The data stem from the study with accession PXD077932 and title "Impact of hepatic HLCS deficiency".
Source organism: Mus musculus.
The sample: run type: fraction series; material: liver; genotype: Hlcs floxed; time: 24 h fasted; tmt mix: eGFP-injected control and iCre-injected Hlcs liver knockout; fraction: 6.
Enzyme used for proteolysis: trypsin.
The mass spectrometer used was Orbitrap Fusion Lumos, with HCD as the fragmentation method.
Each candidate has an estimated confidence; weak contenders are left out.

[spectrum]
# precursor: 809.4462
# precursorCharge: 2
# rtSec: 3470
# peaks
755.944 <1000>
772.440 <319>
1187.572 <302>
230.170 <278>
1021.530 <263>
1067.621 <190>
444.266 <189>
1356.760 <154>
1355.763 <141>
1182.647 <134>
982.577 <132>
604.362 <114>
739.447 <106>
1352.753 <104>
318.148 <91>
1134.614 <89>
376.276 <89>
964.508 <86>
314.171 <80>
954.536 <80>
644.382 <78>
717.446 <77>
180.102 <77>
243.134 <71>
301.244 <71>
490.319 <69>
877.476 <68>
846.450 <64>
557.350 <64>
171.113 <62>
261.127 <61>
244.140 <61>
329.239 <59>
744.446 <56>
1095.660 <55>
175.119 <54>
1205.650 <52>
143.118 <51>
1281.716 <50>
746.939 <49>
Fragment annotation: a2 (143.118) | b2 (171.113) | cleaved tag (230.170) | y1 (376.276) | y2 (490.319) | y3 (604.362) | y4 (717.446) | y5 (877.476) | y6 (964.508) | y7 (1021.530) | y8 (1134.614) | y9 (1205.650)
Candidate: AVLEALGSC(cam)LNNK(tmt) (99%)
Molecular formula: C66[13C]4H121N18[15N]O22S
Theoretical neutral mass: 1616.8759 Da
Mass error: +1.2 ppm
Share of listed intensity explained: 25%
Cleavages seen: 10 of 12
From protein: Serine hydroxymethyltransferase, cytosolic (Shmt1, P50431)
Observed mass: 1616.878 Da